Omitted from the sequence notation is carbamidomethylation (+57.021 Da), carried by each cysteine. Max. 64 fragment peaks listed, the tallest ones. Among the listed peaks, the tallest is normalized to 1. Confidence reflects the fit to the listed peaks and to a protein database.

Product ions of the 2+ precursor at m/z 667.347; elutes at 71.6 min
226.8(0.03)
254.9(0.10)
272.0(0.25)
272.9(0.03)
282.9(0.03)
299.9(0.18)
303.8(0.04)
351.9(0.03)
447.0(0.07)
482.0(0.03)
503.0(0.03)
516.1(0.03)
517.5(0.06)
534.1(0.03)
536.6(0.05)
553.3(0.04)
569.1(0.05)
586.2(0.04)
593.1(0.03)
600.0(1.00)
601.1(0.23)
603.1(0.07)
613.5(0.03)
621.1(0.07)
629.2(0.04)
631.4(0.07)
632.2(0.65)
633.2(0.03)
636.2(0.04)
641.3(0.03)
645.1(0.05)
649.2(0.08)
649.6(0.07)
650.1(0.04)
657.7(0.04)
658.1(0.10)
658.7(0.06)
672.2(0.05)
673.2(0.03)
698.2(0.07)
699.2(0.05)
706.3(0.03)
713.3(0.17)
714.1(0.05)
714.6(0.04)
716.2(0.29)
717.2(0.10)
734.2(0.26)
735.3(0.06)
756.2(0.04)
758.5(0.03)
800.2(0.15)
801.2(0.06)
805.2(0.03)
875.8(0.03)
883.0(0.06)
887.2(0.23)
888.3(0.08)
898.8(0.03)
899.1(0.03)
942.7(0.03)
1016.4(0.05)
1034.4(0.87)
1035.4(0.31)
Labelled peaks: 272.0 is a2, 299.9 is b2, 447.0 is b3, 503.0 is y4, 516.1 is b4-H2O, 534.1 is b4, 593.1 is a5, 600.0 is y5, 601.1 is y5 13C, 603.1 is b5-H2O, 621.1 is b5, 658.1 is parent-H2O 2+, 713.3 is y6, 714.1 is y6 13C, 716.2 is b6-H2O, 717.2 is b6-H2O 13C, 734.2 is b6, 735.3 is b6 13C, 800.2 is y7, 801.2 is y7 13C, 887.2 is y8, 888.3 is y8 13C, 1016.4 is y9-H2O, 1034.4 is y9, 1035.4 is y9 13C
Putative peptide: WIFSSIPQAER
Confidence in the match: secure
Modified residues: none | Bonds covered: 6 of 10 | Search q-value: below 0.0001 | Source protein: Class I SAM-dependent methyltransferase (HLI17_13080, A0A7Y2R4Q0) | Protein positions: 186-196 | Order taken from the database: W1-I2, Q8-R11

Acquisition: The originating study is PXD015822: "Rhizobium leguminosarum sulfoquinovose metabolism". Species: Rhizobium cf. leguminosarum. Recorded for this sample: material: whole cell lysate; treatment: sulfoquinovose. The protease here was trypsin. The measurements used LTQ Orbitrap Elite as the mass spectrometer and CID for fragmentation. Expect fragment mass errors of up to 0.5 m/z.